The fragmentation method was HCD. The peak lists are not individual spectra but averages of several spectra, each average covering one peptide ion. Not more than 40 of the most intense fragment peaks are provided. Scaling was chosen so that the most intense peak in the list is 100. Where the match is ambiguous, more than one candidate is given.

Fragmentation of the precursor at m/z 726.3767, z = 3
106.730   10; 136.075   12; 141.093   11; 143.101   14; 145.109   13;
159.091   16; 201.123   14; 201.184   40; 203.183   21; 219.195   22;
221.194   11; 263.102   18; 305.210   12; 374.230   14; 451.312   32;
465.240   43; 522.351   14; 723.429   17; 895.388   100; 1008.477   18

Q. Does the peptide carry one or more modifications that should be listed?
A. Yes - an iTRAQ 8-plex tag on the N-terminus, carbamidomethylation on C1 and an iTRAQ 8-plex tag on K13.

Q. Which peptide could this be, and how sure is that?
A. [iTRAQ8plex]-C[Carbamidomethyl]WEDIFDAISNAK[iTRAQ8plex] (prob. 99%)

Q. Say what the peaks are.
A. y1 451.31, y2 522.35, y4 723.43, b1 465.24, b4 895.39, b5 1008.48, internal-IS 201.12, internal-FD 263.10, W immonium 159.09, tag ion 305.21

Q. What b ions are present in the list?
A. b1, b4 and b5.

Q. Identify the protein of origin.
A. Phospholipase D alpha 1 (PLDALPHA1, Q38882), residues 211 to 223.

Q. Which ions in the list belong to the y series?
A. y1, y2 and y4.

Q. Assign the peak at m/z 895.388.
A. You are looking at b4 at m/z 895.388, which corresponds to the first 4 residues (CWED), charge 1+.